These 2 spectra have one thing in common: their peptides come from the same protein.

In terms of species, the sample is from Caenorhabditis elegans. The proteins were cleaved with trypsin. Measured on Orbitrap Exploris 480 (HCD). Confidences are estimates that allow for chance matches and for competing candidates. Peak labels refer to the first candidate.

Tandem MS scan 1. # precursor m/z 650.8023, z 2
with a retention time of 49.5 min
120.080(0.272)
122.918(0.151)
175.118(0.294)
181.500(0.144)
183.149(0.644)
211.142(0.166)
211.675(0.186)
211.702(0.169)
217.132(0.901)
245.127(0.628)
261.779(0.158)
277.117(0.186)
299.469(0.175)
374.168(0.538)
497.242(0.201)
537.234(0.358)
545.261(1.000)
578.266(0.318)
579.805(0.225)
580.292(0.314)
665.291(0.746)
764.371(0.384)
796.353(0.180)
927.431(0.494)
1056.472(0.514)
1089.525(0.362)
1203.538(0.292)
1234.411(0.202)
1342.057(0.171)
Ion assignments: y1 (175.12) | y5 (578.27) | y7 (764.37) | y8 (927.43) | y9 (1056.47) | y10 (1203.54) | b2 (245.13) | b3 (374.17) | b4 (537.23) | a2 (217.13) | internal FE (277.12) | imm. F (120.08)
Leading candidate: PFEYVSATAC(cam)R [0.99]

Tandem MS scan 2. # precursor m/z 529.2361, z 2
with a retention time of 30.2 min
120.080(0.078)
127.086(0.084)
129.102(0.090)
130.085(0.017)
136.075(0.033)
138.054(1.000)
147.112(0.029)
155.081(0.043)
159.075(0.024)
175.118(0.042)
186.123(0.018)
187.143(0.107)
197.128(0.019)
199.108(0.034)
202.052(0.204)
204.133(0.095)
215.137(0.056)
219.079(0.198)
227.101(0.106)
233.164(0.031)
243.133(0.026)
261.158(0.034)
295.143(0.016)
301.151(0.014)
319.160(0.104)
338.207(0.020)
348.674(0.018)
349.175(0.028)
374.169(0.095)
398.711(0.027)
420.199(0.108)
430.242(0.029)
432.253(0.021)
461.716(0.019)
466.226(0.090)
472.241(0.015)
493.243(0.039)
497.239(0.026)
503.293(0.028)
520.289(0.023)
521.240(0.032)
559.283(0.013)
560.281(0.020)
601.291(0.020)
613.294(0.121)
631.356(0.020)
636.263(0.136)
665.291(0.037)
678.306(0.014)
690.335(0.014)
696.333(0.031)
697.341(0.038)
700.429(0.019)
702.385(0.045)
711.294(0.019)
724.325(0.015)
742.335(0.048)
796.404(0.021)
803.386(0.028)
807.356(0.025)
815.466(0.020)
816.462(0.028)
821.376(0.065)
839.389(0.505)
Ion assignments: y1 (147.11) | y2 (204.13) | y3 (319.16) | y4 (466.23) | y5 (613.29) | y6 (742.34) | y7 (839.39) | y7(2+) (420.20) | b2 (219.08) | y1-H2O (129.10) | y1-NH3 (130.09) | y2-H2O (186.12) | y3-H2O (301.15) | y6-H2O (724.33) | y7-H2O (821.38) | b2-CH4SO (155.08) | internal PEF (374.17) | internal PEFF (521.24) | internal PEFFN(deam) (636.26) | imm. F (120.08)
Leading candidate: AM(ox)PEFFN(deam)GK [0.99]

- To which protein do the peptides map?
  SWI/SNF complex subunit SMARCC2 (swsn-1, H8ESF3).

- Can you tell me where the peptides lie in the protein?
  AMPEFFNGK (104-112), PFEYVSATACR (136-146).

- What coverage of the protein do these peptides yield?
  Residue count: 20 covered of 792 total (3%).